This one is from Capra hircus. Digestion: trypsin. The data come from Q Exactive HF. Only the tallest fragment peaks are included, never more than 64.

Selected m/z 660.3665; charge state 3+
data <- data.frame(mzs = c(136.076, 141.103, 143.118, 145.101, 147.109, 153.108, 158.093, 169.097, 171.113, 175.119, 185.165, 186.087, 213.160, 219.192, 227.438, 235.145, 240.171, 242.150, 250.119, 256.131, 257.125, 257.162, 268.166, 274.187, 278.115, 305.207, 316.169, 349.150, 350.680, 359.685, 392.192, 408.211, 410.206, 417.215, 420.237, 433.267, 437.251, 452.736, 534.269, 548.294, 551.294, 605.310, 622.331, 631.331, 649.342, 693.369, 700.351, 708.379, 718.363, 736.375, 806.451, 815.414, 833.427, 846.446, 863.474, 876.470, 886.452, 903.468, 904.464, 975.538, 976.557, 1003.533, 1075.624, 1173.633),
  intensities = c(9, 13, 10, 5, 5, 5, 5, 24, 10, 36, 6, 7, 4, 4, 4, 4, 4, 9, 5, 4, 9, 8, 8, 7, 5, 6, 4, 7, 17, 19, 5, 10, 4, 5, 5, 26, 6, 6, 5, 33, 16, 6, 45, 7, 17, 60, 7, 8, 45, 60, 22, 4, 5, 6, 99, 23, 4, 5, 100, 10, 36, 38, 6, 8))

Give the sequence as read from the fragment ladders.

Neutral precursor mass: 1978.078 Da, from m/z 660.3665 at charge 3+.

y ladder from the C-terminus, baseline water + proton = 19.018:
y1 175.119: +156.101 = R
y2 274.187: +99.068 = V
y3 437.251: +163.064 = Y
y4 551.294: +114.043 = N
y5 622.331: +71.037 = A
y6 693.369: +71.038 = A
y7 806.451: +113.082 = L/I
y8 863.474: +57.023 = G
y9 976.557: +113.083 = L/I
y10 1075.624: +99.067 = V
Subtract the last y ion from the whole peptide (MH+): 903.46 = a stretch of undetermined residues

b ions: N-terminus first, starting mass one proton (1.007):
b1 433.267: +432.260 = Q with the terminal +304.21
b2 548.294: +115.027 = D
b3 649.342: +101.048 = T
b4 736.375: +87.033 = S
b5 833.427: +97.052 = P
b6 904.464: +71.037 = A
b7 1003.533: +99.069 = V
b9 1173.633: +170.100 = a mass that would fit A + V, or G + L/I

Answer: the peptide is (+304.21)-QDTSPAVLGLAANYVR, with calculated mass 1978.079 Da. Telling L from I takes more than these masses.

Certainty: 99%
Peak identities: 904.464 is b6, 863.474 is y8, 736.375 is b4, 693.369 is y6, 718.363 is b4-H2O, 622.331 is y5, 1003.533 is b7, 976.557 is y9, 175.119 is y1, 548.294 is b2, 433.267 is b1, 169.097 is internal PA, 876.470 is a6, 806.451 is y7, 649.342 is b3, 551.294 is y4, 141.103 is internal PA-CO, 171.113 is internal AV, 143.118 is internal AV-CO, 975.538 is a7, 136.076 is imm(Y), 257.125 is internal AAN, 242.150 is internal GLA, 257.162 is y2-NH3, 1173.633 is b9, 268.166 is internal PAV, 708.379 is a4, 186.087 is internal AN, 631.331 is b3-H2O, 274.187 is y2, 349.150 is internal ANY, 1075.624 is y10, 185.165 is internal VL-CO, 605.310 is y5-NH3, 437.251 is y3, 846.446 is y8-NH3, 158.093 is y1-NH3, 534.269 is y4-NH3, 250.119 is internal NY-CO, 278.115 is internal NY, 833.427 is b5, 815.414 is b5-H2O, 213.160 is internal VL, 256.131 is internal SPA, 886.452 is b6-H2O